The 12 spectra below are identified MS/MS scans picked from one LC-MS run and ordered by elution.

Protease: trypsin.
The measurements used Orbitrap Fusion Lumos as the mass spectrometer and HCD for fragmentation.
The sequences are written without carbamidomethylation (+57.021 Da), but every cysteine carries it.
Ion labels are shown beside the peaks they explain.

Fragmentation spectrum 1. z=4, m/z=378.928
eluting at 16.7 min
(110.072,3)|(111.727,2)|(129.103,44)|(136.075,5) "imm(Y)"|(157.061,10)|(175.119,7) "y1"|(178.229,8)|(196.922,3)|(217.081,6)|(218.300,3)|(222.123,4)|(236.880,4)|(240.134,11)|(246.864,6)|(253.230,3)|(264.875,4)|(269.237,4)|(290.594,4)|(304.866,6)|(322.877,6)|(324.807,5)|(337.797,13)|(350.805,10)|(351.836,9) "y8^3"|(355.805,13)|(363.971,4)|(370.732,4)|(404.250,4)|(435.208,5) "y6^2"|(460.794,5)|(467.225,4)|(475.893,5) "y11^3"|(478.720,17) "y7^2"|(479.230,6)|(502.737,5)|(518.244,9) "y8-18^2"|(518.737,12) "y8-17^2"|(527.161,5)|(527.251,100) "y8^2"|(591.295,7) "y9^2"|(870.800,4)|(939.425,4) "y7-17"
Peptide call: SDEKPSYCNTRR - fairly high, 90%
Mods: only the fixed ones; Monoisotopic mass: 1511.6787 Da; Residues whose order the peaks leave open: D2-E3, Y7-R11

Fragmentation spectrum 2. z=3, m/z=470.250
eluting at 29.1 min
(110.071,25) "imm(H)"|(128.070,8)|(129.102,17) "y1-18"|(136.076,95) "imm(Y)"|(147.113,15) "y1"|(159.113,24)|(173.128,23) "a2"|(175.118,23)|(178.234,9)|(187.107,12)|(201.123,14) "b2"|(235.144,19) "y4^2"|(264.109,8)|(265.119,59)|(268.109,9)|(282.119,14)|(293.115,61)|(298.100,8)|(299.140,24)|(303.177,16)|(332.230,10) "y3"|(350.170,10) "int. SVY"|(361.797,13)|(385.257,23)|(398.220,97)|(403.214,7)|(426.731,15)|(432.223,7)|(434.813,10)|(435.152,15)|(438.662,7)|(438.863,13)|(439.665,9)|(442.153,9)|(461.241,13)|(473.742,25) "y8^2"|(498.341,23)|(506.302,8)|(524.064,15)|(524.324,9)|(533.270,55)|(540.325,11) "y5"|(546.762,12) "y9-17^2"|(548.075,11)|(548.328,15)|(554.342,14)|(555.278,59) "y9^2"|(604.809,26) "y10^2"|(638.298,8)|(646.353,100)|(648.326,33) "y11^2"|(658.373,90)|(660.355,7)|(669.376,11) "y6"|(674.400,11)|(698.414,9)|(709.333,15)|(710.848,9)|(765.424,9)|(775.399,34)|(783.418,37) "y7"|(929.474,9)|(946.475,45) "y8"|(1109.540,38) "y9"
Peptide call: ISVYYNEAHGKK - fairly high, 90%
Mods: none; Monoisotopic mass: 1407.7147 Da; Residues whose order the peaks leave open: G10-K11
Likely interfering peptide: YEITEQR (2+, m/z 469.73): y1 175.118, b2 293.115, y2 303.177, y3 432.223, y4 533.270, y5 646.353, y6 775.399

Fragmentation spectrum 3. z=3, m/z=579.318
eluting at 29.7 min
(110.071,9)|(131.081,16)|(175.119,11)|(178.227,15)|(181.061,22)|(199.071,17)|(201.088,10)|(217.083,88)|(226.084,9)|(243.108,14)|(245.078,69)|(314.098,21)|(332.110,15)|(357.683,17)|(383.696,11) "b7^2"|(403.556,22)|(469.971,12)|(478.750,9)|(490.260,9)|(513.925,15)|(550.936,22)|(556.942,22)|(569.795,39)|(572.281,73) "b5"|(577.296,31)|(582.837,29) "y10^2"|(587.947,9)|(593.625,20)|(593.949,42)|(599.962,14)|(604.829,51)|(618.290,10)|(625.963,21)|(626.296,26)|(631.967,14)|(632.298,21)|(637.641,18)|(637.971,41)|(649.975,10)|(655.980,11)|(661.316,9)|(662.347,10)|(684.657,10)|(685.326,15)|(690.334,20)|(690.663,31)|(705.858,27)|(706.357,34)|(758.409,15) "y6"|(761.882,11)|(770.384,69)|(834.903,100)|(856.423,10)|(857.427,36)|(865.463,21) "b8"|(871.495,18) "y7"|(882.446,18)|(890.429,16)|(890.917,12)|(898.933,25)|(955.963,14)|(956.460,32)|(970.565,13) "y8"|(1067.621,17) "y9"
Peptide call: REATNPPVIQEEKPK - fairly high, 90%
Mods: none; Monoisotopic mass: 1734.9264 Da; Residues whose order the peaks leave open: R1-N5, Q10-K15

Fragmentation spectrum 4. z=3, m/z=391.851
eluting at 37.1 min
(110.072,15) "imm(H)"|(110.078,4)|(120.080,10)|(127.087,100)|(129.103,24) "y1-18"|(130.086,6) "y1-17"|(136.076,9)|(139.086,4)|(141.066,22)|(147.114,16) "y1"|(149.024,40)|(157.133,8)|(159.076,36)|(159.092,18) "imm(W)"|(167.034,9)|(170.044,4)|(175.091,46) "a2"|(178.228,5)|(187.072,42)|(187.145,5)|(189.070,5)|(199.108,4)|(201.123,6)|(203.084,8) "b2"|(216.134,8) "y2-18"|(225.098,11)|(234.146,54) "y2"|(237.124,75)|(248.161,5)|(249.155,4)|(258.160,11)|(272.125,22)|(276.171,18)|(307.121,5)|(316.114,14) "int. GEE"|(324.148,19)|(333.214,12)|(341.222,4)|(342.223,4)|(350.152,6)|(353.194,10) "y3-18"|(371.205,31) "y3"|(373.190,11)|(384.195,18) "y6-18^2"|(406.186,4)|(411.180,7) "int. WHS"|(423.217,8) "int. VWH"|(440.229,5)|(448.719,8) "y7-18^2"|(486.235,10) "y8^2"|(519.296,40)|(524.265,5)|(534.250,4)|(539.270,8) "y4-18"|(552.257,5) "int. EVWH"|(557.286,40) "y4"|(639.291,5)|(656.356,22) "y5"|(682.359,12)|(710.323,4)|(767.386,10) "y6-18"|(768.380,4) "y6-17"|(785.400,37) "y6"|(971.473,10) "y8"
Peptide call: AMGEEVWHSK - high, 99%
Mods: none; Monoisotopic mass: 1172.5284 Da; Residues whose order the peaks leave open: A1-M2, G3-E4

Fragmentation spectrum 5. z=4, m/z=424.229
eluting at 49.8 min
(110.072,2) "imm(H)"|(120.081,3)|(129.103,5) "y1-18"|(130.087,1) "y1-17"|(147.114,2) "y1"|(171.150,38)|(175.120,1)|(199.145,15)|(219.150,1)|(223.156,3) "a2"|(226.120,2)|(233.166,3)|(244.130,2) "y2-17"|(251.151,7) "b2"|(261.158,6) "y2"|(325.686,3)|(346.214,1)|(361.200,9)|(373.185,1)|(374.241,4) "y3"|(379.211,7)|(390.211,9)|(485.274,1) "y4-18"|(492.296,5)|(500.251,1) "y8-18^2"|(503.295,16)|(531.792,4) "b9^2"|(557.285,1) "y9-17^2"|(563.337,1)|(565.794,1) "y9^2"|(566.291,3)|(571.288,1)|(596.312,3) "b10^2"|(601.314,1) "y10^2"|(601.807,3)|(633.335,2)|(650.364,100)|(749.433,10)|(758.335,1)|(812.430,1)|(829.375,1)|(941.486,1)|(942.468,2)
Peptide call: HLELAIRNDEELNK - fairly high, 90%
Mods: none; Monoisotopic mass: 1692.8795 Da; Residues whose order the peaks leave open: H1-L2, E3-L4, I6-D9
Likely interfering peptide: VVFLNTR (2+, m/z 424.75): y1 175.120, b2 199.145, b3 346.214, y3 390.211, y4 503.295, y5 650.364, y6 749.433

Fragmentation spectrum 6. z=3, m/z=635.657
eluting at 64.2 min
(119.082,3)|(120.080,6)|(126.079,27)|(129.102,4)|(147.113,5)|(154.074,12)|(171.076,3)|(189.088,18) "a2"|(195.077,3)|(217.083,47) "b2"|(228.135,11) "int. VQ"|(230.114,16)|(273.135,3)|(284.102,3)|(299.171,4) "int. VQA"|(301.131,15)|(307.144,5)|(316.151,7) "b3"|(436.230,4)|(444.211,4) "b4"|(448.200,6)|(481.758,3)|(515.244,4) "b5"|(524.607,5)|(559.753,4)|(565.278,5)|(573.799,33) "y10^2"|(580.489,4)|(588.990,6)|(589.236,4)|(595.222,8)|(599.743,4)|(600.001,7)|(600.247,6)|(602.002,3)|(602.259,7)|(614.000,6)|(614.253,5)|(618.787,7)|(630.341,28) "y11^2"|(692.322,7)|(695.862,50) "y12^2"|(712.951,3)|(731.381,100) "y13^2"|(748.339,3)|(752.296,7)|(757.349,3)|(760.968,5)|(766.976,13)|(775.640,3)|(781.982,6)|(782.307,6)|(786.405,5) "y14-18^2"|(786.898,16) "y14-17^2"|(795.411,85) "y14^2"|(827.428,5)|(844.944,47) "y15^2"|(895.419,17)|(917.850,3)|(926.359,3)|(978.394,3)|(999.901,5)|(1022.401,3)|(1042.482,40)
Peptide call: SEVQAMLGQSTEELRAR - fairly high, 90%
Mods: none; Monoisotopic mass: 1903.9422 Da; Residues whose order the peaks leave open: S1-E2, G8-R17

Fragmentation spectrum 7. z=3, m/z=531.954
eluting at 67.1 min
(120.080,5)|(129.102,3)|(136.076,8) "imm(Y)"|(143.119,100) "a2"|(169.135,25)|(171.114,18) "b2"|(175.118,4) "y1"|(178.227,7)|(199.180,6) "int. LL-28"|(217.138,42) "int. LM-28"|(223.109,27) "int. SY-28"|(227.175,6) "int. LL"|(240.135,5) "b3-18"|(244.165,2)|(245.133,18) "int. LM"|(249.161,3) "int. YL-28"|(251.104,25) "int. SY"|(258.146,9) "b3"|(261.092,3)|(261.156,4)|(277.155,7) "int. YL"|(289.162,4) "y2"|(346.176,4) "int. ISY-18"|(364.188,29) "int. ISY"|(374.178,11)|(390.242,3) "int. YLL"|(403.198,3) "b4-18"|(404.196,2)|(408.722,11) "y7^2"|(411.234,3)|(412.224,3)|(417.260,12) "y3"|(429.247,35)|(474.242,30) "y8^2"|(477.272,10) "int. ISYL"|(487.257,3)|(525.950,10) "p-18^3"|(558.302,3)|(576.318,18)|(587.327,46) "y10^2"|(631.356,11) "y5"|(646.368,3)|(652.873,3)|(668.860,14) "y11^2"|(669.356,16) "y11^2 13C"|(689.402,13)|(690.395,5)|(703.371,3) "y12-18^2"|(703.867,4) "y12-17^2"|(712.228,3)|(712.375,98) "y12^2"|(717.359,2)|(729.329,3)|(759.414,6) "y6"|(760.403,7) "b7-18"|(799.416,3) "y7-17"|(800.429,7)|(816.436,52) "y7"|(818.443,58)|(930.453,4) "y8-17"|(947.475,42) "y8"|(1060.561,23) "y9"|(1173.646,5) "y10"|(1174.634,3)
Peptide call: GISYLLMGQVDKNR - high, 99%
Mods: none; Monoisotopic mass: 1592.8345 Da; Residues whose order the peaks leave open: G1-I2, V10-D11

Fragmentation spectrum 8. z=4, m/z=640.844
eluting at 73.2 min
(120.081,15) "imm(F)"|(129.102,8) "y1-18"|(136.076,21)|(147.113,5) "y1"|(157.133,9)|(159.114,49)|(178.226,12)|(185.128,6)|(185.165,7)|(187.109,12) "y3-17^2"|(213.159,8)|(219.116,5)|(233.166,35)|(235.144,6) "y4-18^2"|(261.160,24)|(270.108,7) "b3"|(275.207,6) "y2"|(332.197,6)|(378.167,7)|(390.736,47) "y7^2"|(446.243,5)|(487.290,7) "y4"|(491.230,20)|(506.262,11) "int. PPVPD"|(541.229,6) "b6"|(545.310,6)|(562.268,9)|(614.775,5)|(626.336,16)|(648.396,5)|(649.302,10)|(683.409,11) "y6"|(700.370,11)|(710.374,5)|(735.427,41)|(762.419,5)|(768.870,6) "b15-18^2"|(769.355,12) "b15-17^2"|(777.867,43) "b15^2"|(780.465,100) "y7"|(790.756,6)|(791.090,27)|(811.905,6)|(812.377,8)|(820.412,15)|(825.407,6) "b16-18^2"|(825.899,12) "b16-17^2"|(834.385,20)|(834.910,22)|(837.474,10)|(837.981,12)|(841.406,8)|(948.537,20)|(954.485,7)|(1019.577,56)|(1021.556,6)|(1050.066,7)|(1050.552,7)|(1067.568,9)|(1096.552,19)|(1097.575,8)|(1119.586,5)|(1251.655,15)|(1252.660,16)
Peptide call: GPDPSSPAFRIEDANLIPPVPDKK - fairly high, 90%
Mods: none; Monoisotopic mass: 2559.3333 Da; Residues whose order the peaks leave open: G1-D3, P4-S6, P7-N15, P19-V20, P21-D22
Likely interfering peptide: FLANVSTVLTSK (2+, m/z 640.37): b2 261.160, b3 332.197, b4 446.243, b5 545.310, y6 648.396, y7 735.427, y9 948.537, y10 1019.577

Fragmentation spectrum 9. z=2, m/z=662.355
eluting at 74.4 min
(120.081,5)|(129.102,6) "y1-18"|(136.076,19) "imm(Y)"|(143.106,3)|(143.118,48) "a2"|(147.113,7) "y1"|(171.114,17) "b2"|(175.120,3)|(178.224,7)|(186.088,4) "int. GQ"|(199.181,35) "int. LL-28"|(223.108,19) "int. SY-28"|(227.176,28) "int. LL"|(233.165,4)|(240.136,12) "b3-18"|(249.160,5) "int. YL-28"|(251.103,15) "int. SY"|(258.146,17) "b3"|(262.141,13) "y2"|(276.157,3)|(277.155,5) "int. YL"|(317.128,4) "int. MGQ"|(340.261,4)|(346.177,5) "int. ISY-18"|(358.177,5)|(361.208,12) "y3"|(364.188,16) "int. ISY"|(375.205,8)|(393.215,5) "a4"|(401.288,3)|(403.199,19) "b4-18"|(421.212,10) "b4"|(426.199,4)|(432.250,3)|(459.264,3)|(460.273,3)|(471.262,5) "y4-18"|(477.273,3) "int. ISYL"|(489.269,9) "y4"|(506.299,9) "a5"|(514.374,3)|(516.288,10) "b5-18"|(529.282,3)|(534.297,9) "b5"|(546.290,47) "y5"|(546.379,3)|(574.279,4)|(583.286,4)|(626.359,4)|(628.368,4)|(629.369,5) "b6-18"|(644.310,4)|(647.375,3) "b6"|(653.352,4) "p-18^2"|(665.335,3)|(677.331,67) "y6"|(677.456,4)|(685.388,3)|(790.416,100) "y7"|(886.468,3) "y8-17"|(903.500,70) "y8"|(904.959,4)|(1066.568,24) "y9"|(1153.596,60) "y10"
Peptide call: GISYLLMGQVDK - high, 99%
Mods: none; Monoisotopic mass: 1322.6904 Da; Residues whose order the peaks leave open: G1-I2

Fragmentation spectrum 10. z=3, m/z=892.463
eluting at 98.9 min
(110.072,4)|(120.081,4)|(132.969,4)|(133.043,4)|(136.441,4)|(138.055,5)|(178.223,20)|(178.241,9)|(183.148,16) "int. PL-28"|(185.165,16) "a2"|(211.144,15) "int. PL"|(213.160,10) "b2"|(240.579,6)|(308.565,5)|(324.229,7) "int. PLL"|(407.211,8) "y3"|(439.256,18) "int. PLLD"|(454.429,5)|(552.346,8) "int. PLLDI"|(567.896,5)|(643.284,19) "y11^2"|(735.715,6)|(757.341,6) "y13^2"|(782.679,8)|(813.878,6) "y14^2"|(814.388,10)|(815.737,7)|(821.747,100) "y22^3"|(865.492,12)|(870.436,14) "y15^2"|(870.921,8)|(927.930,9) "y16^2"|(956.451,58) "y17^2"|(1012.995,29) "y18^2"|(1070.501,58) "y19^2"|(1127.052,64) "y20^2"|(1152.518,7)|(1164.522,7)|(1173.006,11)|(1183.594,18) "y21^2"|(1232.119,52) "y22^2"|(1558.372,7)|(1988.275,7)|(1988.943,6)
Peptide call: LVPLLDIGDIIIDGGNSEYRDTMR - high, 99%
Mods: none; Monoisotopic mass: 2674.3636 Da; Residues whose order the peaks leave open: L1-V2, I12-D13, G14-D21, T22-R24

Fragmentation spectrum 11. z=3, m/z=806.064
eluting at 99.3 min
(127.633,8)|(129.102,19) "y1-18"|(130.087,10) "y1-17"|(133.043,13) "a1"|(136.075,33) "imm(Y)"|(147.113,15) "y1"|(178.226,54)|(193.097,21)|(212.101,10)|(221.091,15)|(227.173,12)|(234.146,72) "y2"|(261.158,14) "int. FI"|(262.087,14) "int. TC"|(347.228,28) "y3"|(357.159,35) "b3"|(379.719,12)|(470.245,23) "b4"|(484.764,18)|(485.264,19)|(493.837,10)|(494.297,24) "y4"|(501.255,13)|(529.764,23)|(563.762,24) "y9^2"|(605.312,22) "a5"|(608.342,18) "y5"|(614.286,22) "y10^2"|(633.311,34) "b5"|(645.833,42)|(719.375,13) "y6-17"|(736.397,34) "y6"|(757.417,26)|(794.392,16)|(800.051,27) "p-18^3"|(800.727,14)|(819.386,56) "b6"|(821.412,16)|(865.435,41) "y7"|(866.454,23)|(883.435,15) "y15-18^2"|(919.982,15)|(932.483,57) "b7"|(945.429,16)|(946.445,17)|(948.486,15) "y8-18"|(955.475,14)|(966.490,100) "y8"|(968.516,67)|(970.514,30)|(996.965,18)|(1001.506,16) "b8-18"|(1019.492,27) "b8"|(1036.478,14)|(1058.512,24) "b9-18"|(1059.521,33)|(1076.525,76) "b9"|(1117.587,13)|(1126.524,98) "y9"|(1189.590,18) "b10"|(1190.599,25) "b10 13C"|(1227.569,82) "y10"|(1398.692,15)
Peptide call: CPVLYWLSGLTCTEQNFISK - high, 99%
Mods: only the fixed ones; Monoisotopic mass: 2415.1603 Da; Residues whose order the peaks leave open: C1-V3

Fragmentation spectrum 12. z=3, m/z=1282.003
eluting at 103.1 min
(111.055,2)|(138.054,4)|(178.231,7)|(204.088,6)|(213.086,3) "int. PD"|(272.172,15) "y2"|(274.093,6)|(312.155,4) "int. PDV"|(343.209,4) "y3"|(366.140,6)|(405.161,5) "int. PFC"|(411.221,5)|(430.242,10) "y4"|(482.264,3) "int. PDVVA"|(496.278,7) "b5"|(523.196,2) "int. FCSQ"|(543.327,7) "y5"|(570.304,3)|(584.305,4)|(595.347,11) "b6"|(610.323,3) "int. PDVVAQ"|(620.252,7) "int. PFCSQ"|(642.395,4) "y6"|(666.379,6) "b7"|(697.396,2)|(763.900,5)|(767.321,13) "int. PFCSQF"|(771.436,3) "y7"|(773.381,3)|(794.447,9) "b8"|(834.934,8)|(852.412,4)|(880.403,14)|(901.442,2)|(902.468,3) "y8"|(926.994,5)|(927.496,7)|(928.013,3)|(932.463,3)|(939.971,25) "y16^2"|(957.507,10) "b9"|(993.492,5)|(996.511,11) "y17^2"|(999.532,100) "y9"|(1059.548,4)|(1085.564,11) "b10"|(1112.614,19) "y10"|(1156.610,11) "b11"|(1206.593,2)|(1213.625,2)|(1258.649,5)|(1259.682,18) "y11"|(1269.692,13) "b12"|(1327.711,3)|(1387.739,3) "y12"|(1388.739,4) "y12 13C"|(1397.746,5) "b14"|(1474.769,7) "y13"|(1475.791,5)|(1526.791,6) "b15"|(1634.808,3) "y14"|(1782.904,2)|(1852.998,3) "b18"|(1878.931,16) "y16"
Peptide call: ALPDVVAQYQALGAELNVLPFCSQFIPMEVISAPR - high, 99%
Mods: only the fixed ones; Monoisotopic mass: 3842.9739 Da; Residues whose order the peaks leave open: A1-V5, G13-A14, L16-V18, P20-F21, P34-R35